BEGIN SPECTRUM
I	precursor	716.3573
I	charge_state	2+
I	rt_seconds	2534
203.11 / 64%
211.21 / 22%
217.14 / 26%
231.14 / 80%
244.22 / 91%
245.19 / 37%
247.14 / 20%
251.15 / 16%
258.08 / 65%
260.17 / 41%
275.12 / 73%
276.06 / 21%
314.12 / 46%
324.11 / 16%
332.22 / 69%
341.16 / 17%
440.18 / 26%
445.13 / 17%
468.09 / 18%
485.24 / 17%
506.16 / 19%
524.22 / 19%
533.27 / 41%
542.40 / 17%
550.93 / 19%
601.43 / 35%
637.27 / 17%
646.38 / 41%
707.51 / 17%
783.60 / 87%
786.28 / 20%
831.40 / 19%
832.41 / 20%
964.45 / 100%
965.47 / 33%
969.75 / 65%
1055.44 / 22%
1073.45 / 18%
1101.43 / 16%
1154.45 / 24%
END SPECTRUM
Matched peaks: 506.16 y4, 964.45 y8, 1101.43 y9, 203.11 b2, 468.09 b4, 542.40 y9-H2O 2+, 314.12 b3-NH3, 440.18 a4, 707.51 prec-H2O 2+, 965.47 y8 isotope
Likeliest peptide: DSQHPFITSMLR
Confidence in the match: good
Not ruled out: none found
Modified residues: none
Chemical formula: C62H98N18O19S
Calculated mass: 1430.6976 Da
Matched intensity: 25%
Bond coverage: 4 of 11
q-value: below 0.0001
Source protein: Bifunctional cytochrome P450/NADPH--P450 reductase 2 (cypB, O08336)
Taxon: Bacillus subtilis

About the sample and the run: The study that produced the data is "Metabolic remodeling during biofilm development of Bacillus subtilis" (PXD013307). In terms of species, the sample is from Bacillus subtilis subsp. subtilis NCIB 3610 = ATCC 6051 = DSM 10. Sample conditions: strain: NCIB 3610; material: pellicle biofilm cells; time: 32 h. Digestion of the proteins employed trypsin. Note that fragmentation was by HCD. The fragment scans are low resolution (about ±0.5 m/z).